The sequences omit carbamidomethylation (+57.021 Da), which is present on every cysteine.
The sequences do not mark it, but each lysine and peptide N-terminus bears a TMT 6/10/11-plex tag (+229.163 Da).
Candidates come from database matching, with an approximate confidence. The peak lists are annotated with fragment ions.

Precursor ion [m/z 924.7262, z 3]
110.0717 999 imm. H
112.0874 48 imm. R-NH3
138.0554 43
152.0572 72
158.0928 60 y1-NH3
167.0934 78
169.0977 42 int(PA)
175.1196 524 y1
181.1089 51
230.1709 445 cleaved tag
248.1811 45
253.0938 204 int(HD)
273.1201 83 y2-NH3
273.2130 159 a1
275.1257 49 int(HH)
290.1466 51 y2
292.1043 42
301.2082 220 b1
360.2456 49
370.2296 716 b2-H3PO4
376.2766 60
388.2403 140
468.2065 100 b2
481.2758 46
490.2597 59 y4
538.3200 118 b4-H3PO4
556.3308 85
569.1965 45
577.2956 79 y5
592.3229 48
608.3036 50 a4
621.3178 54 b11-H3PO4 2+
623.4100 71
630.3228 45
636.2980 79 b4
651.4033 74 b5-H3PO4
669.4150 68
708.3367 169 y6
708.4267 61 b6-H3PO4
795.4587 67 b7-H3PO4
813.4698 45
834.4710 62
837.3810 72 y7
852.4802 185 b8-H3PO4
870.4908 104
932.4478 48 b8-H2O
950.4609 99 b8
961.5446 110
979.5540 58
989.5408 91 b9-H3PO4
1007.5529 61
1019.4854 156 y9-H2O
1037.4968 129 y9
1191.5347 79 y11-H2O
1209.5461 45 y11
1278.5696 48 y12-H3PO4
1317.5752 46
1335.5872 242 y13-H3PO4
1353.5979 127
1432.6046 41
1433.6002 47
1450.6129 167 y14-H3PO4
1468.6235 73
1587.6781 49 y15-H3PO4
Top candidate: AS[Phospho]PALGSGHHDGS[Phospho]GDSLEMSSLDR
Confidence: 0.75
Competing matches: AS[Phospho]PALGSGHHDGSGDS[Phospho]LEMSSLDR (confidence 0.20)
The fragments leave the site open.
From protein: Mitochondrial import receptor subunit TOM70 (Tomm70, Q9CZW5)
Protein's organism: Mus musculus
Observed mass: 2771.157 Da

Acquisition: Origin (species): Mus musculus. Conditions of this sample: strain: C57BL/6J; material: pancreatic islets.